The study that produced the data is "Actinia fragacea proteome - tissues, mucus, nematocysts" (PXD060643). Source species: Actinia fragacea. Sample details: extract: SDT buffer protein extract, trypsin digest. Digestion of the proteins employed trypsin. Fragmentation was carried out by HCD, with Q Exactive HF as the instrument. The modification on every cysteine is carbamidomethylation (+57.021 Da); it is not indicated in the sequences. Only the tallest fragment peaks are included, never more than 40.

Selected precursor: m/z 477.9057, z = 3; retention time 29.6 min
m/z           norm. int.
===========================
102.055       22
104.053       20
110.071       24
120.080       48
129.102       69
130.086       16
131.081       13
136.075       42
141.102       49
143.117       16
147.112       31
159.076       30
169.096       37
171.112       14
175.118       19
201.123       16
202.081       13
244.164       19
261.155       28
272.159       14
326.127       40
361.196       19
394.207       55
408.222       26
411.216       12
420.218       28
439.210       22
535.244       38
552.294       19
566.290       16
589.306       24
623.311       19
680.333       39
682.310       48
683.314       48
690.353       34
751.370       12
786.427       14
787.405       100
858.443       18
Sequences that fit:
* MGHILEAGGSAFNK (confidence 99%)
Calculated mass: 1430.6976 Da | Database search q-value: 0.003 | Neutral mass: 1430.695 Da | Termini: one end was not made by the enzyme
Peak annotations:
y(1) +K: 147.11
y(2) +N: 261.16
y(2)++: 131.08
y(3) +F: 408.22
y(5) +SA: 566.29
y(6) +G: 623.31
y(7) +G: 680.33
y(8) +A: 751.37
b(3) +MGH: 326.13
b(4) +I: 439.21
b(5) +L: 552.29
y(1)-H2O: 129.10
y(1)-NH3: 130.09
a(4): 411.22
int. GGS: 202.08
Imm-E: 102.06
Imm-M: 104.05
Imm-H: 110.07
Imm-F: 120.08